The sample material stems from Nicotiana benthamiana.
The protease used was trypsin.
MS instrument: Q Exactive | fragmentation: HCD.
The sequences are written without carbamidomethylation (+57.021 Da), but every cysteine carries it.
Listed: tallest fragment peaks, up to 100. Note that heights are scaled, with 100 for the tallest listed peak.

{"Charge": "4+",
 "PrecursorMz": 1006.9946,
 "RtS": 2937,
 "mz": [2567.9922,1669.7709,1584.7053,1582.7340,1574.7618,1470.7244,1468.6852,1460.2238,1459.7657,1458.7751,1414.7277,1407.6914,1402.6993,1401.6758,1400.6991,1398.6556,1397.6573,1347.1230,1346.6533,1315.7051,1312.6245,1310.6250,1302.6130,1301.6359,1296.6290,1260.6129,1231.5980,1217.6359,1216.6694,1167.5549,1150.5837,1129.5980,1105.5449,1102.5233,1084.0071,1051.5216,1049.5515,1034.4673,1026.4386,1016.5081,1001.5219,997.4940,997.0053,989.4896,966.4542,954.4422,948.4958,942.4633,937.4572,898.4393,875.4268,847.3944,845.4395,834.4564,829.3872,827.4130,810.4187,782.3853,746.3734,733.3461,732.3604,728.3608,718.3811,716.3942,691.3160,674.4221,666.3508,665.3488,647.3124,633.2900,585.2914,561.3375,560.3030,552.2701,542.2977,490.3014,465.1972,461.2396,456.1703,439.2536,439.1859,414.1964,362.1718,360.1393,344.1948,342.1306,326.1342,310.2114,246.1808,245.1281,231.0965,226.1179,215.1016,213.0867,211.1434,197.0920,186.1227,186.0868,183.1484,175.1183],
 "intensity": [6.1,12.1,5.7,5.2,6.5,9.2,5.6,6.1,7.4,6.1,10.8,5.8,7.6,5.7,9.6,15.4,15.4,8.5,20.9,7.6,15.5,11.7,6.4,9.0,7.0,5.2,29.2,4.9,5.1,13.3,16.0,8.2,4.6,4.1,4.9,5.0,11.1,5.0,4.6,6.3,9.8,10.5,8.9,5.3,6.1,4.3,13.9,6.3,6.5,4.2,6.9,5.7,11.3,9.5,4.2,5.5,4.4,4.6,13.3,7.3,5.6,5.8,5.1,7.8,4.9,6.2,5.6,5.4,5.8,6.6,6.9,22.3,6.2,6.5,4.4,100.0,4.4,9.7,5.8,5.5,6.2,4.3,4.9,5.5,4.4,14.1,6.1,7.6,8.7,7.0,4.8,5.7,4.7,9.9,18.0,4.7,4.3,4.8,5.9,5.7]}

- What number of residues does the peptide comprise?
  37 residues in total.

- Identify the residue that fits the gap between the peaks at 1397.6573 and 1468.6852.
  The gap comes to 71.0279. The residue that fits is alanine (A), residue mass 71.0371.

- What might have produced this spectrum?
  GDIPTYVVGVNADLYNPDEPIISNASCTTNCLAPFVK (prob. 90%)

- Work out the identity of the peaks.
  y2 246.1808, int. PDE 342.1306, int. PFV 344.1948, int. PTY 362.1718, int. NADL 414.1964, int. NPDE 456.1703, int. PTYV 461.2396, y4 490.3014, int. PDEPI 552.2701, int. PTYVV 560.3030, y5 561.3375, b6 647.3124, int. PDEPII 665.3488, y6 674.4221, a7 718.3811, b7-H2O 728.3608, b7 746.3734, y7 834.4564, b8 845.4395, y8 948.4958, y18++ 997.0053, b10 1001.5219, y9 1049.5515, y10 1150.5837, y21++ 1167.5549, b13 1301.6359, y11 1310.6250, y12 1397.6573, y12 isotope 1398.6556, b14 1414.7277, y13 1468.6852, y14 1582.7340, y15 1669.7709

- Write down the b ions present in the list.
  b6, b7, b8, b10, b13 and b14.

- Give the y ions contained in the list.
  y2, y4, y5, y6, y7, y8, y9, y10, y11, y12, y13, y14, y15, y18 and y21.

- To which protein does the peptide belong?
  Glyceraldehyde-3-phosphate dehydrogenase A, chloroplastic (GAPA, P09043, Nicotiana tabacum), residues 183 to 219 (shared; other genes: 2).